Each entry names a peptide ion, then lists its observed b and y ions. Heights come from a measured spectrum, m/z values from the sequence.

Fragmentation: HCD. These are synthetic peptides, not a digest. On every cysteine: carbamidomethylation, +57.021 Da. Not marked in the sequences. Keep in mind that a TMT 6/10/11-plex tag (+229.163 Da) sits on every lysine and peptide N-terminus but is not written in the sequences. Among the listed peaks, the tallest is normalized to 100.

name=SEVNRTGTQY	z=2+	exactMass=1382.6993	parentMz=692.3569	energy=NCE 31
"m/z","height","Annotation"
"182.08","7","y1"
"310.14","17","y2"
"317.20","24","b1"
"408.23","26","b5(2+)"
"446.24","52","b2"
"458.76","11","b6(2+)"
"487.27","6","b7(2+)"
"537.79","21","b8(2+)"
"545.31","30","b3"
"569.26","5","y5"
"601.82","100","b9(2+)"
"659.36","25","b4"
"725.36","9","y6"
"815.46","5","b5"
"839.40","20","y7"
"938.47","41","y8"
"973.53","6","b7"
"1067.51","28","y9"
"1074.57","9","b8"
//

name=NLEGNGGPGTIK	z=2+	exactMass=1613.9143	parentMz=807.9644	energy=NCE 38
"m/z","height","Annotation"
"344.21","95","b1"
"376.28","100","y1"
"457.30","46","b2"
"489.36","33","y2"
"586.34","67","b3"
"590.41","14","y3"
"643.36","20","b4"
"647.43","7","y4"
"744.48","52","y5"
"757.40","31","b5"
"801.50","24","y6"
"814.43","22","b6"
"858.52","32","y7"
"871.45","43","b7"
"968.50","3","b8"
"972.57","8","y8"
"1025.52","7","b9"
"1029.59","31","y9"
"1126.57","16","b10"
"1158.63","16","y10"
"1239.65","10","b11"
"1271.72","9","y11"
//

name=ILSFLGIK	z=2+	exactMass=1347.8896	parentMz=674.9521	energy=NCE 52
"m/z","height","Annotation"
"343.25","100","b1"
"376.28","46","y1"
"456.34","43","b2"
"489.36","9","y2"
"543.37","43","b3"
"546.38","20","y3"
"659.47","7","y4"
"690.44","11","b4"
"803.52","4","b5"
"806.53","2","y5"
"860.54","4","b6"
"893.57","2","y6"
//

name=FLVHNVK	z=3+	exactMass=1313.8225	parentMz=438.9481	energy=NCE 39
"m/z","height","Annotation"
"363.73","22","b4(2+)"
"376.28","57","y1"
"377.24","52","b1"
"420.75","10","b5(2+)"
"475.34","31","y2"
"490.32","92","b2"
"589.39","100","y3"
"726.45","5","y4"
//

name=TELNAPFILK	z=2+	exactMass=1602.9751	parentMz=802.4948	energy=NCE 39
"m/z","height","Annotation"
"331.22","38","b1"
"376.28","100","y1"
"423.79","1","y5(2+)"
"460.26","82","b2"
"489.36","55","y2"
"573.34","33","b3"
"602.44","19","y3"
"687.39","67","b4"
"749.51","6","y4"
"758.42","50","b5"
"846.57","50","y5"
"855.48","3","b6"
"917.60","12","y6"
"1002.55","14","b7"
"1031.65","7","y7"
"1115.63","8","b8"
"1144.73","3","y8"
"1228.71","3","b9"
"1273.77","1","y9"
//

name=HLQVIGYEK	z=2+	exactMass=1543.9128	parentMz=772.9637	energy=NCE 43
"m/z","height","Annotation"
"367.23","100","b1"
"376.28","41","y1"
"480.31","53","b2"
"505.32","18","y2"
"608.37","80","b3"
"668.38","12","y3"
"707.44","33","b4"
"725.40","40","y4"
"820.52","10","b5"
"838.49","27","y5"
"877.55","5","b6"
"937.56","11","y6"
"1065.61","7","y7"
"1178.70","6","y8"
//

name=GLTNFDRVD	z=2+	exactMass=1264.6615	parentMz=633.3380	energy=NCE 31
"m/z","height","Annotation"
"233.11","6","y2"
"287.19","8","b1"
"389.21","54","y3"
"400.28","13","b2"
"501.32","9","b3"
"517.29","100","b7(2+)"
"566.82","56","b8(2+)"
"615.37","21","b4"
"762.43","8","b5"
"765.35","3","y6"
"866.40","7","y7"
"877.46","41","b6"
"979.48","3","y8"
//